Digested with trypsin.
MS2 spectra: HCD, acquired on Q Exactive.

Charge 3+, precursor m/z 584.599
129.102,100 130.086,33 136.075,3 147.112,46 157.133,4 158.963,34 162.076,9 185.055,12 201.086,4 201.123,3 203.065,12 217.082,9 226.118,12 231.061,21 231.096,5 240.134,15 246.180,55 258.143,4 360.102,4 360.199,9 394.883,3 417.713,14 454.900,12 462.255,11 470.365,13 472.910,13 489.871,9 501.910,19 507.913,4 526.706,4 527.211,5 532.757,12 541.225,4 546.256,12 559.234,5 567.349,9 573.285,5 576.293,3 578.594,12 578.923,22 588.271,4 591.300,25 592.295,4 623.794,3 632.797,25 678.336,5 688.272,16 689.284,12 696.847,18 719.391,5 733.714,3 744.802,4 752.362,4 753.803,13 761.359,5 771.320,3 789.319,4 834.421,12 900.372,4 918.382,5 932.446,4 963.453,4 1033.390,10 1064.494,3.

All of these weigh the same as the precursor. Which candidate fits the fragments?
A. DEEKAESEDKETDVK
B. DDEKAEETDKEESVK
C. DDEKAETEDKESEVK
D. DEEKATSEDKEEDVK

C.

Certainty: very strong
Ions assigned: 129.10 (y1-H2O), 130.09 (y1-NH3), 147.11 (y1), 201.09 (internal AE), 203.07 (a2), 217.08 (internal ES), 231.06 (b2), 231.10 (internal ET), 240.13 (internal EK-H2O), 246.18 (y2), 258.14 (internal EK), 360.10 (b3), 360.20 (y6++), 417.71 (y7++), 462.26 (y4), 507.91 (y13+++), 532.76 (y9++), 541.23 (b5-H2O), 546.26 (y14+++), 559.23 (b5), 573.29 (y5-H2O), 578.59 (parent-H2O+++), 578.92 (parent-NH3+++), 588.27 (y10-H2O++), 591.30 (y5), 623.79 (y11-H2O++), 632.80 (y11++), 688.27 (b6), 689.28 (b12++), 696.85 (y12++), 719.39 (y6), 744.80 (b13-H2O++), 752.36 (y13-H2O++), 753.80 (b13++), 761.36 (y13++), 771.32 (b7-H2O), 789.32 (b7), 834.42 (y7), 963.45 (y8), 1033.39 (b9), 1064.49 (y9)